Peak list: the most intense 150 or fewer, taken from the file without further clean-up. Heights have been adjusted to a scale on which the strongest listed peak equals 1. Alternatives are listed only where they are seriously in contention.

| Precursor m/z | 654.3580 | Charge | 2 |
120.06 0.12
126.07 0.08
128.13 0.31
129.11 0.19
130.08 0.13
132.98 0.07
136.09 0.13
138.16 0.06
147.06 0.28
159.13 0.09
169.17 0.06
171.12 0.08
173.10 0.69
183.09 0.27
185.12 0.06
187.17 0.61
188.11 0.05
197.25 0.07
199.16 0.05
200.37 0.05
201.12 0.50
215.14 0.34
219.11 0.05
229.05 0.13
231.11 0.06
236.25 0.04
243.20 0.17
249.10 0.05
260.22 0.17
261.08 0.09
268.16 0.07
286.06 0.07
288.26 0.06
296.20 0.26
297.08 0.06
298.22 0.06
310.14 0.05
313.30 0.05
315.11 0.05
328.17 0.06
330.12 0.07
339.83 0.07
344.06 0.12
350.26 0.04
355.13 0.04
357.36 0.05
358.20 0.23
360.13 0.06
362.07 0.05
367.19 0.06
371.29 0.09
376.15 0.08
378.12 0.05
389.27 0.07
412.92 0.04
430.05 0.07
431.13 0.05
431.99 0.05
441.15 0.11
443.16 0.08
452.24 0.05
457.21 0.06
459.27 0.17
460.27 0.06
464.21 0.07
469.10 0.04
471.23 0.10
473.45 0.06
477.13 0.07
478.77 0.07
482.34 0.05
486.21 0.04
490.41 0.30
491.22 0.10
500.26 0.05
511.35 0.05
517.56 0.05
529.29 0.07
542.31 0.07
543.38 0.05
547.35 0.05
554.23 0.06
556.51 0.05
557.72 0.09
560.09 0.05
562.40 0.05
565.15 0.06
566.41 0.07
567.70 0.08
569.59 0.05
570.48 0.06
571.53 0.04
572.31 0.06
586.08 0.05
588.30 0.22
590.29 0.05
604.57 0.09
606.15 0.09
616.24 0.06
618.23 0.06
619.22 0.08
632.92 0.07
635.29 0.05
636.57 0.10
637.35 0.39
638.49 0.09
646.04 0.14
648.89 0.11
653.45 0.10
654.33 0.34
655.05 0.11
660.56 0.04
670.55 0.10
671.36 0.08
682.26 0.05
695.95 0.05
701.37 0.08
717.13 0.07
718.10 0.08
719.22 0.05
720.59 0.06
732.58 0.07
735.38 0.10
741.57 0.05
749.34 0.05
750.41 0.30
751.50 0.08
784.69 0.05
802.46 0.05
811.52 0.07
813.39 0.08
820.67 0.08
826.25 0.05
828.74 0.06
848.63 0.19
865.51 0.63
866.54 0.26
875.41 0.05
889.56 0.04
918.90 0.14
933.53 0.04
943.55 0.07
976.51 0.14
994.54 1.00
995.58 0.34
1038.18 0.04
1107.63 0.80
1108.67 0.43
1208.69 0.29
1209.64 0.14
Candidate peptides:
1) VTLEDLFTQ[Deamidated]IK | secure
PTMs: deamidation on Q9; Elemental formula: C60H98N12O20; Precursor mass error: -0.4 ppm; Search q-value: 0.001; Protein match: Translation initiation factor IF-2 (infB, B8I6E7); Position in protein: 946-956
Fragment matches: 147.06: y1 | 260.22: y2 | 389.27: y3 | 490.41: y4 | 637.35: y5 | 750.41: y6 | 865.51: y7 | 994.54: y8 | 1107.63: y9 | 1208.69: y10 | 201.12: b2 | 243.20: y2-NH3 | 371.29: y3-H2O | 976.51: y8-H2O | 183.09: b2-H2O | 296.20: b3-H2O | 173.10: a2 | 120.06: imm(F) | 491.22: y4 isotope | 638.49: y5 isotope | 751.50: y6 isotope | 866.54: y7 isotope | 995.58: y8 isotope | 1108.67: y9 isotope | 1209.64: y10 isotope

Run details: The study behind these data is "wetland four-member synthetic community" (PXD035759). Experimental condition: organism: Ruminiclostridium cellulolyticum + Desulfovibrio vulgaris + Methanospirillum hungatei + Methanosaeta concilii; strain: H10 + Hildenborough + JF-1 + GP6; material: cells (quad-culture cell pellet); medium: modified VM medium with 10 g/L cellulose. Digested with trypsin. Instrument used: LTQ Orbitrap Elite. Fragmentation used: HCD. Fragment masses are of low resolution, good to about 0.5 m/z.